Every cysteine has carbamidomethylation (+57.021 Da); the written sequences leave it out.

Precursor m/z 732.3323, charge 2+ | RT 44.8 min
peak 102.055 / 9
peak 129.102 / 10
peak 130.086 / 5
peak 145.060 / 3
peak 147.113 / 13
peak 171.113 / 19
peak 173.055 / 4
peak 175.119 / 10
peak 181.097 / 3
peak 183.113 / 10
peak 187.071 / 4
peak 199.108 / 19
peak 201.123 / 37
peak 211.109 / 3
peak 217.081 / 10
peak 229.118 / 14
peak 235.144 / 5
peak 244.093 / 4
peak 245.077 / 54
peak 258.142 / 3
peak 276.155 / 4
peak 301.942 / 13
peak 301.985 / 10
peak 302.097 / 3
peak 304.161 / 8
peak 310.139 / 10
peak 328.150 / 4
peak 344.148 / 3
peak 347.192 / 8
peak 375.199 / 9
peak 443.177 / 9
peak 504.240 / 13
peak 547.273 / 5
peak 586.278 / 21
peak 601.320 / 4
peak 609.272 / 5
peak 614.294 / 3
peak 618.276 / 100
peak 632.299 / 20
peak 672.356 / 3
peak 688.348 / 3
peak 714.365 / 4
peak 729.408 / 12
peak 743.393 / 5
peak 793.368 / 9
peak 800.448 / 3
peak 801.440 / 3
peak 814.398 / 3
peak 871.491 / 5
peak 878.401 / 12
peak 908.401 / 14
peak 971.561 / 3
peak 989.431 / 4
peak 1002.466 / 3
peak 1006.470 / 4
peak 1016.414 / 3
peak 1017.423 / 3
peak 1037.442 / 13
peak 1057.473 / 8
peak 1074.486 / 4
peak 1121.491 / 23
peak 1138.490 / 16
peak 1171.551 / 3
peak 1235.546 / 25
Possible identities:
#1 EVPTEDGM(+15.99)ELAEK (99%)
Elemental formula: C60H98N14O26S; Monoisotopic mass: 1462.6497 Da; Error: +0.2 ppm; Cleavages seen: 8 of 12; Measured neutral mass: 1462.650 Da
Peaks accounted for: 102.055 = a1, 129.102 = y1-H2O, 130.086 = y1-NH3, 145.060 = int DG-CO, 147.113 = y1, 171.113 = int PT-CO, 173.055 = int DG, 181.097 = int PT-H2O, 199.108 = int PT, 201.123 = a2, 211.109 = b2-H2O, 229.118 = b2, 258.142 = y2-H2O, 276.155 = y2, 302.097 = int EDG, 310.139 = int PTE-H2O, 328.150 = int PTE, 347.192 = y3, 443.177 = int PTED, 586.278 = y11-CH4SO 2+, 609.272 = y11-H2O 2+, 618.276 = y11 2+, 672.356 = y6-CH4SO, 793.368 = y7, 908.401 = y8, 1037.442 = y9, 1138.490 = y10, 1171.551 = y11-CH4SO, 1235.546 = y11
Probable second peptide in the scan: DEVDQM(+15.99)VQEAER (2+, m/z 732.81): 175.119 = y1, 245.077 = b2, 304.161 = y2, 375.199 = y3, 504.240 = y4, 632.299 = y5, 878.401 = y7, 1121.491 = y9

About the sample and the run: The sample material stems from Arabidopsis thaliana. Sample conditions: strain: Columbia-0; genotype: wild type. Proteins were proteolysed with trypsin. Measured on Q Exactive HF (HCD).